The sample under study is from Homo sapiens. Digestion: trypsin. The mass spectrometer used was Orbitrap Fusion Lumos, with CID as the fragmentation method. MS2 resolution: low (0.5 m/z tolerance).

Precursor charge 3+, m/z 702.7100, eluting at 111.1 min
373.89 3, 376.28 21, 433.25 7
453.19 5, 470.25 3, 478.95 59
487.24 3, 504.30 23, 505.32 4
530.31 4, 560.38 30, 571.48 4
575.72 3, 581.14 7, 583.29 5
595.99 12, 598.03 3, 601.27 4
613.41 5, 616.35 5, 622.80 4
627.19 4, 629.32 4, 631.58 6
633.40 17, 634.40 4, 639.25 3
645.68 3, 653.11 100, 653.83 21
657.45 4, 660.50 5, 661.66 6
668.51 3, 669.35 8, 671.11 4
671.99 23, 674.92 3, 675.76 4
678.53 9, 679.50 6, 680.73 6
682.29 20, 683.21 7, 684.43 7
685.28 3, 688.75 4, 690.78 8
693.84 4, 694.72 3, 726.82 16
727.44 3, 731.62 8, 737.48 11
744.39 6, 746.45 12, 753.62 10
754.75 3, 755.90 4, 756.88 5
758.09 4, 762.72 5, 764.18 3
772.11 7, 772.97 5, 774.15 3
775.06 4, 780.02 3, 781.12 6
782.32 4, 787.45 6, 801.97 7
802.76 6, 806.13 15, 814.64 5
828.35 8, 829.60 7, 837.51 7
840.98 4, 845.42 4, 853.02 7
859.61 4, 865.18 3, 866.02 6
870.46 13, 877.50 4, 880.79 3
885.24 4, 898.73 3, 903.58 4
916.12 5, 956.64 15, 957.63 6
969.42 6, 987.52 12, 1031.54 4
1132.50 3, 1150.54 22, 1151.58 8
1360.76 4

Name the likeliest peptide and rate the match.
  ETQELVSEAYPILEQK(tmt) (confidence 99%)

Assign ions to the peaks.
* 376.28 = y1
* 470.25 = b4-H2O
* 478.95 = y6++
* 504.30 = y2
* 505.32 = y2 13C
* 560.38 = y7++
* 583.29 = b5-H2O
* 595.99 = y8++
* 601.27 = b5
* 633.40 = y3
* 634.40 = y3 13C
* 671.99 = b12-H2O++
* 682.29 = b6-H2O
* 683.21 = b6-H2O 13C
* 737.48 = b13++
* 746.45 = y4
* 753.62 = y11++
* 787.45 = b7
* 859.61 = y5
* 956.64 = y6
* 957.63 = y6 13C
* 987.52 = b9
* 1150.54 = b10
* 1151.58 = b10 13C
* 1360.76 = b12